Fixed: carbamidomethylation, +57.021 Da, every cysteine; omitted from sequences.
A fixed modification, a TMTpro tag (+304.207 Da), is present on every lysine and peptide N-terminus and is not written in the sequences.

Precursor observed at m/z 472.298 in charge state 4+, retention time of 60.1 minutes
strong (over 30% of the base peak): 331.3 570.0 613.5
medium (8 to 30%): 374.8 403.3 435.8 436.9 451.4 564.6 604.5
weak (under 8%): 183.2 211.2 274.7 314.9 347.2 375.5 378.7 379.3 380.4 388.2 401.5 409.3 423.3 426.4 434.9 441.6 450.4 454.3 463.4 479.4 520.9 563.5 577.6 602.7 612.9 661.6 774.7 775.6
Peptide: REAALPPVSPLK
Confidence: 0.99
Mods: only the fixed ones | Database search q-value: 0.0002 | Taxon: Homo sapiens | Precursor neutral mass: 1885.163 Da
Peak identities: 331.3 b3^2 or y3^2, 374.8 y4^2, 423.3 b5^2, 451.4 y1, 564.6 y2, 570.0 b8^2, 604.5 b9-H2O^2 or y9-H2O^2, 613.5 y9^2 or b9^2

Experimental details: The sample was prepared from Homo sapiens. Conditions of this sample: strain: HEK293T; material: cell lysate, soluble fraction after heating; treatment: thermal gradient 42-62 °C (PISA). The digesting enzyme was trypsin. Mass spectrometer: Orbitrap Eclipse. Fragmentation method: CID. Fragment tolerance: 0.5 m/z.